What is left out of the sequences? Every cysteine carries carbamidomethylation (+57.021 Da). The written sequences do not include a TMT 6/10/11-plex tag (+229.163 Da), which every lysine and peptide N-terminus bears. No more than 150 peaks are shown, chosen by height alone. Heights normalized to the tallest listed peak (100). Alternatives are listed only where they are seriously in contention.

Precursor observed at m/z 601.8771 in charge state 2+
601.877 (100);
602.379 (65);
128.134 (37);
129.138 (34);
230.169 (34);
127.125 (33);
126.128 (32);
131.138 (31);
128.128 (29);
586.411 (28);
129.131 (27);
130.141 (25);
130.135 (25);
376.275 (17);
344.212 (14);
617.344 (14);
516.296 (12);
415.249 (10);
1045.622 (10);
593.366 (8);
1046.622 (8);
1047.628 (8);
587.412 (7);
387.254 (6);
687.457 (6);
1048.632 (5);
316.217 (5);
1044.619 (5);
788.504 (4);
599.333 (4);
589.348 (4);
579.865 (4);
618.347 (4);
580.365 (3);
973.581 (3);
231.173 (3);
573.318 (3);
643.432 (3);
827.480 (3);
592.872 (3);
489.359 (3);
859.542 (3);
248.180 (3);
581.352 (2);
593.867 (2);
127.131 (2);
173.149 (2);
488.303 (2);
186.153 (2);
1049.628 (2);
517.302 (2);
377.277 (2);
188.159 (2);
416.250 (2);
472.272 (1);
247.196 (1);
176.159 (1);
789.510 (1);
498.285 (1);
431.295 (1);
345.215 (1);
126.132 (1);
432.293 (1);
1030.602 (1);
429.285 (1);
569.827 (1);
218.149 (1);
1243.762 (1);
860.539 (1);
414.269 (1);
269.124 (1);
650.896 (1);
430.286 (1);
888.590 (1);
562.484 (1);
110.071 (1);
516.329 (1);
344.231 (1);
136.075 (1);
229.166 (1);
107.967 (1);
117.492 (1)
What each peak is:
376.275: y1 +K
489.359: y2 +L
586.411: y3 +P
687.457: y4 +T
344.231: y4^2
788.504: y5 +T
859.542: y6 +A
344.212: b1 +N
415.249: b2 +A
516.296: b3 +T
617.344: b4 +T
827.480: b6 +PL
498.285: b3-H2O
599.333: b4-H2O
316.217: a1
387.254: a2
488.303: a3
589.348: a4
592.872: precursor-H2O^2
593.366: precursor-NH3^2
601.877: precursor^2
230.169: tag ion
126.128: reporter
126.132: reporter
127.125: reporter
127.131: reporter
128.128: reporter
128.134: reporter
129.131: reporter
129.138: reporter
130.135: reporter
130.141: reporter
131.138: reporter
231.173: tag ion M+1
345.215: b1 M+1
377.277: y1 M+1
416.250: b2 M+1
517.302: b3 M+1
587.412: y3 M+1
593.867: precursor-NH3^2 M+1
602.379: precursor^2 M+1
618.347: b4 M+1
789.510: y5 M+1
860.539: y6 M+1
Proposed peptides:
* NATTPLK (almost certain, 99%)
Modified residues: only the fixed ones
Formula: C48[13C]8H97N11[15N]2O15
Mass error: -3.3 ppm
Bond coverage: 6 of 6
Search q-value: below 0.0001

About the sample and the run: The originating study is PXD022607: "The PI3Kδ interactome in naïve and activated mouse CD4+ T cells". Organism: Mus musculus. Sample conditions: material: CD4+ T cell blasts; extract: streptavidin affinity purification; mixed: p110δ-AviTag vs control pull-down, unstimulated vs TCR-stimulated. Protein digestion was performed with trypsin. Instrument: Q Exactive Plus, HCD.